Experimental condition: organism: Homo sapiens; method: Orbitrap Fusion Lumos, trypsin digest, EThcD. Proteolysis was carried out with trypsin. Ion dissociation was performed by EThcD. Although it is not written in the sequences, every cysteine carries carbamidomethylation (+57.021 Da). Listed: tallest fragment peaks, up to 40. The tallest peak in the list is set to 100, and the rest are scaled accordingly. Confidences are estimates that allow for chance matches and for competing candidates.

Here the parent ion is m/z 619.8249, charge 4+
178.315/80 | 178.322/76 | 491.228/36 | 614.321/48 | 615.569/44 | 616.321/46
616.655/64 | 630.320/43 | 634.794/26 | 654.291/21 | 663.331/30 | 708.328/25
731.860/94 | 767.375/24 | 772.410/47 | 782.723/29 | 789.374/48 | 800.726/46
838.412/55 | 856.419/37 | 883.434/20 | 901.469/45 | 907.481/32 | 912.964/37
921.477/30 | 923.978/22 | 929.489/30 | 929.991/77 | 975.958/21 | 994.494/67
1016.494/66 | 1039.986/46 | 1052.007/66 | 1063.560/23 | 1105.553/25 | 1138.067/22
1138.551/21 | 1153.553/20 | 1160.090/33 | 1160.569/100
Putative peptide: HISPFLLLDHAGPAEFTPTEQR, 0.60
Annotation:
b17+++ M+1 616.66
b17+++ 616.32
p-NH3++++ 615.57
y5 630.32
c21++ 1160.09
z20++ 1105.55
b17++ 923.98
z16++ 883.43